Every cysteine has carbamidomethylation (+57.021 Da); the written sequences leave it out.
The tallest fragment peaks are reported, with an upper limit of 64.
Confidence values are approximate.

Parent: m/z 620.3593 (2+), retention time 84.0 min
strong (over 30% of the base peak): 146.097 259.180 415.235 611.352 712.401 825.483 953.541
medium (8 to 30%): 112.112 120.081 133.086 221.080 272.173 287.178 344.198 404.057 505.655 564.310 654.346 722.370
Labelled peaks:
| m/z | ion |
|---|---|
| 272.17 | y2 +PR |
| 611.35 | y5 +PLE |
| 712.40 | y6 +T |
| 825.48 | y7 +L |
| 953.54 | y9 +GA |
| 287.18 | b2 +[Delta:H(2)C(2)]-LF |
| 344.20 | b3 +G |
| 415.24 | b4 +A |
| 112.11 | a1 |
| 259.18 | a2 |
| 120.08 | imm(F) |
Potential peptides:
  [Delta:H(2)C(2)]-LFGALTPLEPR - 85%
PTMs: an acetaldehyde adduct on the N-terminus; Monoisotopic mass: 1238.7023 Da; Mass error: +1.4 ppm; Intensity explained: 76%; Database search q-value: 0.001; Source protein: AP-3 complex subunit delta-1 (AP3D1, O14617); Taxon: Homo sapiens

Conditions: The sample material stems from Homo sapiens. Conditions of this sample: material: cell lysate affinity pull-down. The protease here was trypsin. Acquired on Q Exactive Plus with HCD.